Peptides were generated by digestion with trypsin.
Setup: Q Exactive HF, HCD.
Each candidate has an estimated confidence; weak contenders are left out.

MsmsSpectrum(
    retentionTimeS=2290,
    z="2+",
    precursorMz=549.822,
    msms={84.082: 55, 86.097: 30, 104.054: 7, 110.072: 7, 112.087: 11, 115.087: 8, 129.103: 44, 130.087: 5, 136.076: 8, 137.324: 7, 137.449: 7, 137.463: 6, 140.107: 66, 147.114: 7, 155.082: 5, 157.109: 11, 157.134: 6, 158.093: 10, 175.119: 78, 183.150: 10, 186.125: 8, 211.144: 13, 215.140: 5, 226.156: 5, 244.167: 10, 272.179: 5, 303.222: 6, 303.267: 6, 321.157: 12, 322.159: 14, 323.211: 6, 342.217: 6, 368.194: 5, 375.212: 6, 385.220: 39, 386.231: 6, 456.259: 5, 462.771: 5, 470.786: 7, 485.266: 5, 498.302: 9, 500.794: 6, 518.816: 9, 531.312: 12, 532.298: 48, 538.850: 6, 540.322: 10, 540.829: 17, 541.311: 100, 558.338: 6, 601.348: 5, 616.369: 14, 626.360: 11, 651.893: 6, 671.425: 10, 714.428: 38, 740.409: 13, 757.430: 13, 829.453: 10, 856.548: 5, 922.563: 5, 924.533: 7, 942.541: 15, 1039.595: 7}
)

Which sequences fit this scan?
RLDIQNK(prop)R
Chance of being right: 90%

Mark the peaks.
immonium L/I (86.10); immonium R-NH3 (112.09); y1-H2O (157.11); y1-NH3 (158.09); y1 (175.12); y2-NH3 (342.22); b3-NH3 (368.19); b3 (385.22); y3-NH3 (456.26); b7²⁺ (462.77); b4 (498.30); prec-NH3²⁺ (541.31); y4 (601.35); b5 (626.36); y5 (714.43); b6 (740.41); y6 (829.45); b7 (924.53); y7 (942.54)

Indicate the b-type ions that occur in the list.
b3, b4, b5, b6 and b7.

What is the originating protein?
Transcriptional regulator protein Pur-beta (PURB, Q96QR8), residues 38 to 45.

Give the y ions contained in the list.
y1, y4, y5, y6 and y7.

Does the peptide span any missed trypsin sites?
Uncut after R1; total 1.